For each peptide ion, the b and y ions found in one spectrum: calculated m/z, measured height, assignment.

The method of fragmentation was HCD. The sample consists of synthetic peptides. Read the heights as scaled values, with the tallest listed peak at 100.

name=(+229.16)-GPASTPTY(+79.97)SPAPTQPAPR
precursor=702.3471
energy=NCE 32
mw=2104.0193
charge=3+
ProductMz | rel. int. | assignment
---: | ---: | ---:
643.36 | 100 | b5
766.42 | 85 | y7
934.51 | 61 | y9
440.26 | 43 | y4
383.71 | 40 | y7²⁺
467.76 | 22 | y9²⁺
542.31 | 19 | b4
731.84 | 18 | y13²⁺
1021.54 | 18 | y10
455.28 | 14 | b3
837.46 | 14 | y8
669.37 | 13 | y6
841.46 | 12 | b7
175.12 | 11 | y1
272.17 | 11 | y2
1171.52 | 11 | b9
1339.61 | 9 | b11
568.32 | 6 | y5
1084.49 | 6 | b8
1264.57 | 5 | y11
419.23 | 4 | y8²⁺
511.27 | 4 | y10²⁺
343.21 | 3 | y3

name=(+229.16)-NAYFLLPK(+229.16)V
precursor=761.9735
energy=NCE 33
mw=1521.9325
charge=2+
ProductMz | rel. int. | assignment
---: | ---: | ---:
572.40 | 100 | y3
951.55 | 49 | b6
838.47 | 39 | b5
725.38 | 27 | b4
578.31 | 26 | b3
685.48 | 26 | y4
415.25 | 25 | b2
703.43 | 22 | b8²⁺
344.21 | 19 | b1
945.63 | 16 | y6
798.57 | 14 | y5
1108.70 | 11 | y7
1179.73 | 6 | y8
473.32 | 3 | y6²⁺

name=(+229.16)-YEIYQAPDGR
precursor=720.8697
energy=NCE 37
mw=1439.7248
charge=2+
ProductMz | rel. int. | assignment
---: | ---: | ---:
232.14 | 100 | y2
522.28 | 43 | b2
635.36 | 30 | b3
798.42 | 24 | b4
926.48 | 22 | b5
175.12 | 13 | y1
393.23 | 13 | b1
997.52 | 12 | b6
444.22 | 10 | y4
919.46 | 9 | y8
806.38 | 8 | y7
1048.51 | 7 | y9
515.26 | 6 | y5
1209.60 | 5 | b8
347.17 | 4 | y3
643.32 | 3 | y6

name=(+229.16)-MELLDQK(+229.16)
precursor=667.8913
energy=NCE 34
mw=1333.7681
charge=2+
ProductMz | rel. int. | assignment
---: | ---: | ---:
504.33 | 100 | y2
831.45 | 94 | b5
490.25 | 88 | b2
603.34 | 51 | b3
361.21 | 35 | b1
619.36 | 34 | y3
376.28 | 31 | y1
716.42 | 30 | b4
732.45 | 27 | y4
845.53 | 23 | y5
974.57 | 20 | y6
959.51 | 13 | b6

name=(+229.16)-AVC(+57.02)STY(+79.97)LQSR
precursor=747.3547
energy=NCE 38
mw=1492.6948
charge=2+
ProductMz | rel. int. | assignment
---: | ---: | ---:
175.12 | 100 | y1
301.21 | 85 | b1
400.28 | 52 | b2
262.15 | 35 | y2
991.42 | 35 | b6
748.39 | 32 | b5
1193.50 | 30 | y9
560.31 | 25 | b3
1094.43 | 25 | y8
1104.50 | 23 | b7
934.40 | 20 | y7
647.34 | 16 | b4
390.21 | 13 | y3
1232.56 | 10 | b8
847.37 | 9 | y6
503.29 | 8 | y4
746.32 | 5 | y5

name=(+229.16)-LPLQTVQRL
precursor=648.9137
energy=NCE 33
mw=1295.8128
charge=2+
ProductMz | rel. int. | assignment
---: | ---: | ---:
343.25 | 100 | b1
954.57 | 54 | y8
583.37 | 15 | b8²⁺
477.79 | 6 | y8²⁺
681.45 | 5 | b4
553.39 | 4 | b3
782.50 | 4 | b5
881.57 | 4 | b6
616.38 | 3 | y5
744.44 | 3 | y6
288.20 | 2 | y2
416.26 | 2 | y3
440.31 | 1 | b2
515.33 | 1 | y4
857.52 | 1 | y7
1009.62 | 1 | b7